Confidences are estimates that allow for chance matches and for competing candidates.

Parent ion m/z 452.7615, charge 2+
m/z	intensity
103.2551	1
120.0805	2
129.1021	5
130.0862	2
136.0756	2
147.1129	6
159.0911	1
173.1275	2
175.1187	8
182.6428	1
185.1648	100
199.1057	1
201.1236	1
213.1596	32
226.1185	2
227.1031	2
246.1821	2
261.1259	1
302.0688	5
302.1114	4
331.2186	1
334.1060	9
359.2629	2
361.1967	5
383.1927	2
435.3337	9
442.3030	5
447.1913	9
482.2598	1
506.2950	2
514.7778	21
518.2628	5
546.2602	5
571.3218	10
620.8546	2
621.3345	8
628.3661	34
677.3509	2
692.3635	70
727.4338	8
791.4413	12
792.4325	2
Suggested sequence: LVADM[+15.9949]LVK
Est. probability: 0.65
Alternative assignments: LVADM[+15.9949]IVK [0.35]
I/L variants: identical fragment masses.
Precursor neutral mass: 903.508 Da
Peaks accounted for, taking the likeliest candidate:
147.1129,y1 +K
246.1821,y2 +V
359.2629,y3 +L
506.2950,y4 +M[+15.9949]
621.3345,y5 +D
692.3635,y6 +A
791.4413,y7 +V
213.1596,b2 +LV
546.2602,b5 +ADM[+15.9949]
129.1021,y1-H2O
130.0862,y1-NH3
442.3030,y4-CH4SO
628.3661,y6-CH4SO
727.4338,y7-CH4SO
482.2598,b5-CH4SO
185.1648,a2
518.2628,a5
261.1259,int(M[+15.9949]L)
334.1060,int(ADM[+15.9949])
447.1913,int(ADM[+15.9949]L)

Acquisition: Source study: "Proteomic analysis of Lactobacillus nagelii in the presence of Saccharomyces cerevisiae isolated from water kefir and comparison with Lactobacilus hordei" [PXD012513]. The sample: organism: Liquorilactobacillus hordei; strain: TMW 1.1822; material: whole culture cells; treatment: none (single culture); time: 10 hour; medium: water kefir medium. The digesting enzyme was trypsin. Mass spectrometer: Q Exactive HF. Fragmentation method: HCD.